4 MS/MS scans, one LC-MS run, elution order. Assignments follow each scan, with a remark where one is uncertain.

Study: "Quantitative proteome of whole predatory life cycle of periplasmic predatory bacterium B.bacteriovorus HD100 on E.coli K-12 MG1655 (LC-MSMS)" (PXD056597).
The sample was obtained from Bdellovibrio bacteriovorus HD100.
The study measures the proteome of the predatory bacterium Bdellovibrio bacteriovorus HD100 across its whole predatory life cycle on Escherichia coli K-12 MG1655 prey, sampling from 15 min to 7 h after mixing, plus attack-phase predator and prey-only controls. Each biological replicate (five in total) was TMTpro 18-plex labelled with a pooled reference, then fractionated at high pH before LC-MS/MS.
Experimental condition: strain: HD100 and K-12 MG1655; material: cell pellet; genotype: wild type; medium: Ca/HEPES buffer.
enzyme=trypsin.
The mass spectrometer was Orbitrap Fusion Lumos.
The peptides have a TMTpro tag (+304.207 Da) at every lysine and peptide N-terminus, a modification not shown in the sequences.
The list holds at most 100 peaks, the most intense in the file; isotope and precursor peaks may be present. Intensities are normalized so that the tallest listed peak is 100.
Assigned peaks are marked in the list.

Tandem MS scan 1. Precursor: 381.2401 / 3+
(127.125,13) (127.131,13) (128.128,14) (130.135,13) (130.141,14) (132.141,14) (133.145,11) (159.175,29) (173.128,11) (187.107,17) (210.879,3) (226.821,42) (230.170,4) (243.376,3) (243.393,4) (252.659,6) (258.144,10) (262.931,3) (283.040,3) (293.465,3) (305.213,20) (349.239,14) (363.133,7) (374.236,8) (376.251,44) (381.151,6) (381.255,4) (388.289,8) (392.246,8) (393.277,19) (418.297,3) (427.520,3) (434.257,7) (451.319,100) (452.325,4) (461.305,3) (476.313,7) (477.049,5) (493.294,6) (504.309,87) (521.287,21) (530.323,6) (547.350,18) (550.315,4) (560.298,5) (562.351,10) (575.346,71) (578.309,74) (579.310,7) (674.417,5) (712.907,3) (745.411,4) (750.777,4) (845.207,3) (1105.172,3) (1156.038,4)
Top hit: no peptide assigned

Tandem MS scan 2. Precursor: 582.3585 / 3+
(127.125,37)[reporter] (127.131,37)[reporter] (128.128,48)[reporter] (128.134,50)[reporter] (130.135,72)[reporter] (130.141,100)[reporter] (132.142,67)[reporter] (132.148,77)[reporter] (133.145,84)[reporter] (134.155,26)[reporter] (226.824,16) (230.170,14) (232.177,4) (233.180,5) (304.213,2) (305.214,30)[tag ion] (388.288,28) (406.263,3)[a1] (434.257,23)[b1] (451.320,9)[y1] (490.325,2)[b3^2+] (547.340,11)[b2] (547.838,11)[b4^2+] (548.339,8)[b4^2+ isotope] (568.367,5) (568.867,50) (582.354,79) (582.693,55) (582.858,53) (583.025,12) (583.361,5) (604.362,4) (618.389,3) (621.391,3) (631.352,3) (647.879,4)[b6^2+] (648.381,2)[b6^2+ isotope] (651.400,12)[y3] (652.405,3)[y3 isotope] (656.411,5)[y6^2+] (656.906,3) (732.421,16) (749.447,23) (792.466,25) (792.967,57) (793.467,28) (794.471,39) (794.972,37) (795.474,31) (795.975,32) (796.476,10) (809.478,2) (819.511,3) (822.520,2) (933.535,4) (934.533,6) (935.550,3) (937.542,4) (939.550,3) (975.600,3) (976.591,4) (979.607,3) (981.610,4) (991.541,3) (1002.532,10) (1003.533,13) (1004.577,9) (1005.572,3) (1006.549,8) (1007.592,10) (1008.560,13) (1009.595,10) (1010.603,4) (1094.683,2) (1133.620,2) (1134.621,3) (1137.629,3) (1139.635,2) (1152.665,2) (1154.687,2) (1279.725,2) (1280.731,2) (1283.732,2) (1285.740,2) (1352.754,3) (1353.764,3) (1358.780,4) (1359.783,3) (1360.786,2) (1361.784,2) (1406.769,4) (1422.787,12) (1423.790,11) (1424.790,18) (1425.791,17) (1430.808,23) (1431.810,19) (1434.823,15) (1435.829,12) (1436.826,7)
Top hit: ELKDAEK
Match confidence: less likely, 30%

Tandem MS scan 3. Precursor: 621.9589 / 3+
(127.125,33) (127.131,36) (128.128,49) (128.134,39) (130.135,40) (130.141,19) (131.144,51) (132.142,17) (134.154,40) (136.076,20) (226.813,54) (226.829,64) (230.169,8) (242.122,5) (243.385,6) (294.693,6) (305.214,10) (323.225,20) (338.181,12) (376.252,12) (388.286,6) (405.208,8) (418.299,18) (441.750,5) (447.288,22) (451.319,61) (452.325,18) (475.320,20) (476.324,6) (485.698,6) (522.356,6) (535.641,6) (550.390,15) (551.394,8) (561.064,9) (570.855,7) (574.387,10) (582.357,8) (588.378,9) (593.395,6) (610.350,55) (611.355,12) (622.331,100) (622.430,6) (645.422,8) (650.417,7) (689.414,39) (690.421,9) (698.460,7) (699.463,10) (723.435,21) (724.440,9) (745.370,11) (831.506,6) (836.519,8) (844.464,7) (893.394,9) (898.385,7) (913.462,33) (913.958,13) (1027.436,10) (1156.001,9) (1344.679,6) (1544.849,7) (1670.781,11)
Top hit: no confident match

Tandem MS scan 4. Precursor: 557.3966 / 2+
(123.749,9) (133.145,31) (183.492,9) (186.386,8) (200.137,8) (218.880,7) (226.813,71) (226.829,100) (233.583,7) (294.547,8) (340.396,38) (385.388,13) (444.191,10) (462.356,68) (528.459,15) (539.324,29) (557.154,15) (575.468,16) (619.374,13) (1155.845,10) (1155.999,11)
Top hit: unassigned